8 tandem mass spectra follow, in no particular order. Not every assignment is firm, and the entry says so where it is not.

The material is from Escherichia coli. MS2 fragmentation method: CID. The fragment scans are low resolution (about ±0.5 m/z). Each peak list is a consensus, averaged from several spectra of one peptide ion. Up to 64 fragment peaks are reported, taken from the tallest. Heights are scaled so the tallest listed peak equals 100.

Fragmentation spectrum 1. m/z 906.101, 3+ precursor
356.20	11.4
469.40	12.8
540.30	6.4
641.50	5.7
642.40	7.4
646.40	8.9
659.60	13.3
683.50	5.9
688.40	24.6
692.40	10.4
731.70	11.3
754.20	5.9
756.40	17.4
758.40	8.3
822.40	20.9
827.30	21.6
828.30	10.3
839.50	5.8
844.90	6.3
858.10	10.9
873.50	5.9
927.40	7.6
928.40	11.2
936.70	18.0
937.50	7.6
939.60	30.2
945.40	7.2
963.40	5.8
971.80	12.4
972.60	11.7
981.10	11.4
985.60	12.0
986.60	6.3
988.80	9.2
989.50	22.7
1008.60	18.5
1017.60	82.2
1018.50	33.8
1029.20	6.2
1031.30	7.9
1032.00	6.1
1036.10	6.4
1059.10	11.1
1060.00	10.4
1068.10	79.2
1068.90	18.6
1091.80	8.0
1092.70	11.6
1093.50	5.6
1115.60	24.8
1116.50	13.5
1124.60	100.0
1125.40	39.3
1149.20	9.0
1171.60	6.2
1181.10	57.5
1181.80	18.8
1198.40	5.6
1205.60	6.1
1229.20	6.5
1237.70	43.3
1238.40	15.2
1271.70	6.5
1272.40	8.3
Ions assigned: 540.30 (y4) | 756.40 (y6) | 827.30 (y7) | 928.40 (y8) | 754.20 (y13++) | 858.10 (y15++) | 939.60 (y16++) | 1017.60 (y18++) | 1068.10 (y19++) | 1181.10 (y21++) | 1237.70 (y22++) | 356.20 (b3) | 683.50 (b6) | 839.50 (b8) | 945.40 (b17++) | 981.10 (b18++) | 1198.40 (b22++) | 1271.70 (b23++) | 1008.60 (y18-H2O++) | 1059.10 (y19-H2O++) | 985.60 (b9-NH3) | 936.70 (b17-H2O++) | 469.40 (b4 or y3) | 822.40 (y14++ or b8-NH3) | 1115.60 (b21-H2O++ or y20-H2O++) | 1124.60 (y20++ or b21++) | 828.30 (y7 M+1) | 986.60 (b9-NH3 M+1)
Peptide: NQLIITGVYAHIGC(cam)M(ox)TTATDAFM(ox)R
Confidence in the match: confident
Other contenders: none in contention
Elemental formula: C116H186N32O37S3; Taxon: Escherichia coli; Order not shown by the fragments: N1-Q2, G7-V8, A10-H11, I12-T16, T19-D20, A21-F22

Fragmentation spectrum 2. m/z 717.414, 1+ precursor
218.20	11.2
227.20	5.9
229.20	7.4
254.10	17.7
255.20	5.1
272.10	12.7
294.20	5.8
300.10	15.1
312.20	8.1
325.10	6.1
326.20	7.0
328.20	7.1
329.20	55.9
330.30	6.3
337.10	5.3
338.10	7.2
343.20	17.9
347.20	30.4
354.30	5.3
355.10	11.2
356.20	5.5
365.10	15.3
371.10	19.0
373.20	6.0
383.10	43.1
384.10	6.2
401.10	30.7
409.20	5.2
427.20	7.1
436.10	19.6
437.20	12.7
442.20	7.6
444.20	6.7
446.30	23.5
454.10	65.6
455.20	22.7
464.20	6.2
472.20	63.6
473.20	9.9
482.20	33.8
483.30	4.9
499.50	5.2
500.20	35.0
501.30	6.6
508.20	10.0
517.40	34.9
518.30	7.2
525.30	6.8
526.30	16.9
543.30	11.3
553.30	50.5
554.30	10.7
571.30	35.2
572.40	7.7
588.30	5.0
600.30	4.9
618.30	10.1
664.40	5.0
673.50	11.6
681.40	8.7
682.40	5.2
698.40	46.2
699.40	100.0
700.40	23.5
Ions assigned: 218.20 (y2) | 347.20 (y3) | 446.30 (y4) | 517.40 (y5) | 618.30 (y6) | 272.10 (b3) | 371.10 (b4) | 500.20 (b5) | 571.30 (b6) | 482.20 (b5-H2O) | 553.30 (b6-H2O) | 343.20 (a4) | 472.20 (a5) | 543.30 (a6) | 699.40 (parent-H2O) | 483.30 (b5-H2O M+1) | 501.30 (b5 M+1) | 518.30 (y5 M+1) | 554.30 (b6-H2O M+1) | 572.40 (b6 M+1)
Peptide: VTAVEAK
Confidence in the match: confident
Other contenders: none in contention
Elemental formula: C31H56N8O11; Taxon: Escherichia coli; Order not shown by the fragments: none

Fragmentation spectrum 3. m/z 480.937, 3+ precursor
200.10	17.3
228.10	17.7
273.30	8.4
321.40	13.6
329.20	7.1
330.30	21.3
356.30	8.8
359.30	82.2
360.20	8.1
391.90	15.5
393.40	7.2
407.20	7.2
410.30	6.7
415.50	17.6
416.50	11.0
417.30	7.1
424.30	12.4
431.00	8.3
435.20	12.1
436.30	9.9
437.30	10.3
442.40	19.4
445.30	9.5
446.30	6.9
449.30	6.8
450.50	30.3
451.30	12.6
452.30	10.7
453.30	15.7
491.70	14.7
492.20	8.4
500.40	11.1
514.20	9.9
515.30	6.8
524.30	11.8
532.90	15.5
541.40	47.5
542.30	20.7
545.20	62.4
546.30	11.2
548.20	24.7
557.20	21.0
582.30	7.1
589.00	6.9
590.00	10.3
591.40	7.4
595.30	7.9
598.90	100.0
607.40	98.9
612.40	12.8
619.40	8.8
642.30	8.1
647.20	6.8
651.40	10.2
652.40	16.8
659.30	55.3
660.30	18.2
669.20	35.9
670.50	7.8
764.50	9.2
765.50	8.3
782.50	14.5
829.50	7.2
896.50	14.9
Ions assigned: 359.30 (y3) | 545.20 (y4) | 273.30 (y4++) | 659.30 (y5) | 330.30 (y5++) | 829.50 (y7) | 415.50 (y7++) | 450.50 (y8++) | 500.40 (y9++) | 607.40 (y11++) | 228.10 (b2) | 329.20 (b3) | 541.40 (b5) | 612.40 (b6) | 669.20 (b7) | 782.50 (b8) | 391.90 (b8++) | 896.50 (b9) | 642.30 (y5-NH3) | 424.30 (b4-H2O) | 524.30 (b5-NH3) | 595.30 (b6-NH3) | 532.90 (b10-H2O++) | 200.10 (a2) | 360.20 (y3 M+1) | 542.30 (b5 M+1) | 546.30 (y4 M+1) | 660.30 (y5 M+1)
Peptide: NLTLVAGINWPSR
Confidence in the match: confident
Other contenders: none in contention
Elemental formula: C65H105N19O18; Taxon: Escherichia coli; Order not shown by the fragments: N1-L2, P11-R13

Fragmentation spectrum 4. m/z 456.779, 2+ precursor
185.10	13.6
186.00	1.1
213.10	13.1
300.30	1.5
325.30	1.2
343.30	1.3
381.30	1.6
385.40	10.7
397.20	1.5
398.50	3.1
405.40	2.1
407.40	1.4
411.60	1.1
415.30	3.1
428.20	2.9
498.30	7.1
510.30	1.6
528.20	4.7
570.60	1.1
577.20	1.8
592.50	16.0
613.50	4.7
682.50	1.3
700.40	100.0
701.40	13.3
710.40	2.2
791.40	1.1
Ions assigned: 385.40 (y3) | 498.30 (y4) | 613.50 (y5) | 700.40 (y6) | 213.10 (b2) | 415.30 (b4) | 528.20 (b5) | 398.50 (y7-H2O++) | 185.10 (a2) | 710.40 (a7) | 701.40 (y6 M+1)
Peptide: VISDLPLR
Confidence in the match: confident
Other contenders: none in contention
Elemental formula: C41H73N11O12; Taxon: Escherichia coli; Order not shown by the fragments: V1-I2, P6-R8

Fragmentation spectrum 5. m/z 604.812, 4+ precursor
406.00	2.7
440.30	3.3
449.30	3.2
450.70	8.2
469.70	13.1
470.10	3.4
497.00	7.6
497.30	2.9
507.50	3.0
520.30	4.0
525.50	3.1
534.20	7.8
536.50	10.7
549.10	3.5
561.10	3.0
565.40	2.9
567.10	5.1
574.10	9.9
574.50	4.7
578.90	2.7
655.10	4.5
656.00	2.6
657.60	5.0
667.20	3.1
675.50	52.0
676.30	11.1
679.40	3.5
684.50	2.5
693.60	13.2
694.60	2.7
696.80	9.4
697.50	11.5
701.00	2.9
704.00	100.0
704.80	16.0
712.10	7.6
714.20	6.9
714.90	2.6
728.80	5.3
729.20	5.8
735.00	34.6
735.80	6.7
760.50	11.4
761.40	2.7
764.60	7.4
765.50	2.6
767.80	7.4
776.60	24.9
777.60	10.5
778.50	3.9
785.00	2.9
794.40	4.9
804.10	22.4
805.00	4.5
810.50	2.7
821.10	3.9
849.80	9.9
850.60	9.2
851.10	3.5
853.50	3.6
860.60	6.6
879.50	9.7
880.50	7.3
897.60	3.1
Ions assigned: 675.50 (y11++) | 450.70 (y11+++) | 704.00 (y12++) | 760.50 (y13++) | 804.10 (y14++) | 536.50 (y14+++) | 696.80 (y19+++) | 735.00 (y20+++) | 697.50 (b7) | 810.50 (b8) | 897.60 (b9) | 879.50 (b9-H2O) | 469.70 (y8++ or y12+++) | 574.10 (y15+++ or b12-H2O++)
Peptide: TINPTGIISIGPWQDLDEPHGR
Confidence in the match: probable
Other contenders: none in contention
Elemental formula: C107H166N30O34; Taxon: Escherichia coli; Order not shown by the fragments: T1-I2, P4-I7, P12-R22

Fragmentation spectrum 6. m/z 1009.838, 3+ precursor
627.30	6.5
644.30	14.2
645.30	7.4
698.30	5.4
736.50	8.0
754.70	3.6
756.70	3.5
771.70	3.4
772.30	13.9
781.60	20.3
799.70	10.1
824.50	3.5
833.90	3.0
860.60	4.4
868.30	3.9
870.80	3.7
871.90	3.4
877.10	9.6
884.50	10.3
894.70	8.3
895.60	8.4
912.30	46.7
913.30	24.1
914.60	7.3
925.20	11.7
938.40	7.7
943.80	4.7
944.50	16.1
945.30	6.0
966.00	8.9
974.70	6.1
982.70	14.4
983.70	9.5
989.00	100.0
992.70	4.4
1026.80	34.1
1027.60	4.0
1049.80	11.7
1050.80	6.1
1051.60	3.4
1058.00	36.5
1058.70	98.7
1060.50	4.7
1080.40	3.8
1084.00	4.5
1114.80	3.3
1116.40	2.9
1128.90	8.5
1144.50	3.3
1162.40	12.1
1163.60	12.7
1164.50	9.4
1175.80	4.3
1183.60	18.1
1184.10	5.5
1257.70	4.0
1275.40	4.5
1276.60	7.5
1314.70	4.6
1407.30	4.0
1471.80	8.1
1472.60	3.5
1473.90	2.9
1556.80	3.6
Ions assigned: 644.30 (y6) | 772.30 (y7) | 944.50 (y9) | 1162.40 (y11) | 1471.80 (y14) | 736.50 (y14++) | 974.70 (y18++) | 1058.70 (y20++) | 1407.30 (y26++) | 912.30 (b8) | 1080.40 (b10) | 1556.80 (b14) | 877.10 (b16++) | 1128.90 (b21++) | 627.30 (y6-NH3) | 1144.50 (y11-H2O) | 1163.60 (b11-H2O) | 1049.80 (y20-H2O++ or y20-NH3++) | 1183.60 (y22++ or b22-H2O++) | 913.30 (b8 M+1)
Peptide: TLADNFHIPATNM(ox)NPVIFAGDKPGQNTK
Confidence in the match: probable
Other contenders: none in contention
Elemental formula: C133H207N37O42S; Taxon: Escherichia coli; Order not shown by the fragments: T1-L2, A3-I8, P9-A10, T11-N14, P15-V16, F18-A19, G20-D21, P23-K28

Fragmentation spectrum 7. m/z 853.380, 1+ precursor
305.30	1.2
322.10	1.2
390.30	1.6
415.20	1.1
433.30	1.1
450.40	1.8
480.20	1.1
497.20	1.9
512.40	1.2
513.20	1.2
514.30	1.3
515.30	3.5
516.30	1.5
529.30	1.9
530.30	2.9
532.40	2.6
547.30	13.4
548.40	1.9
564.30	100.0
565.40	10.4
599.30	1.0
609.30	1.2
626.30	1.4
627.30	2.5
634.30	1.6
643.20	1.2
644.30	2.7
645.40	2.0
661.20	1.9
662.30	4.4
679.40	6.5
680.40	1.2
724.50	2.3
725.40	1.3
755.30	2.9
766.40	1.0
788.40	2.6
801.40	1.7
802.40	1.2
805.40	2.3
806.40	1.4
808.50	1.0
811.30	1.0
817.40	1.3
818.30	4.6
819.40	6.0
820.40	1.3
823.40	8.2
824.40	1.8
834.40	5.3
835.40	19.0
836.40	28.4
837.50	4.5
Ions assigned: 564.30 (y4) | 547.30 (y4-NH3) | 835.40 (parent-H2O) | 836.40 (parent-NH3) | 548.40 (y4-NH3 M+1) | 565.40 (y4 M+1)
Peptide: SSDNQFR
Confidence in the match: confident
Other contenders: none in contention
Elemental formula: C34H52N12O14; Taxon: Escherichia coli; Order not shown by the fragments: S1-D3, N4-R7

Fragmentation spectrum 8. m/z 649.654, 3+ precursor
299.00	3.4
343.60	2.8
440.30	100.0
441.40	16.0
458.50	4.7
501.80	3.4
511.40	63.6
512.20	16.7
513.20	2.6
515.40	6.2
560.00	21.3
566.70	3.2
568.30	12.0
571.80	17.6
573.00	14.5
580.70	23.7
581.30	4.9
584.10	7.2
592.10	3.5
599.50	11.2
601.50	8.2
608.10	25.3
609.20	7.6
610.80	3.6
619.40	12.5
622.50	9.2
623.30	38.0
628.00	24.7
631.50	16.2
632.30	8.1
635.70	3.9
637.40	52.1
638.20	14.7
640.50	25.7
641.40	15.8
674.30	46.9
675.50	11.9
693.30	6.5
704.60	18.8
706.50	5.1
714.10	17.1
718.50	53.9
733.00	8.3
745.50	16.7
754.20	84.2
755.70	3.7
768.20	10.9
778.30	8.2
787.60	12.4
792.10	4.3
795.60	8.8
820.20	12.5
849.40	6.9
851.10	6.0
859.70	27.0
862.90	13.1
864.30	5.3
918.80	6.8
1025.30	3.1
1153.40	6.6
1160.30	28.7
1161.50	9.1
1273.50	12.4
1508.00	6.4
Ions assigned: 440.30 (y4) | 511.40 (y5) | 674.30 (y6) | 787.60 (y7) | 768.20 (y14++) | 515.40 (b10++) | 1160.30 (b11) | 580.70 (b11++) | 1273.50 (b12) | 637.40 (b12++) | 718.50 (b13++) | 754.20 (b14++) | 571.80 (b11-H2O++) | 745.50 (b14-H2O++) | 441.40 (y4 M+1) | 512.20 (y5 M+1) | 1161.50 (b11 M+1)
Peptide: VALQGNM(ox)DPSMLYAPPAR
Confidence in the match: likely
Other contenders: VALQGNMDPSM(ox)LYAPPAR (unlikely)
Positional isomers that this scan does not fully resolve.
Taxon: Escherichia coli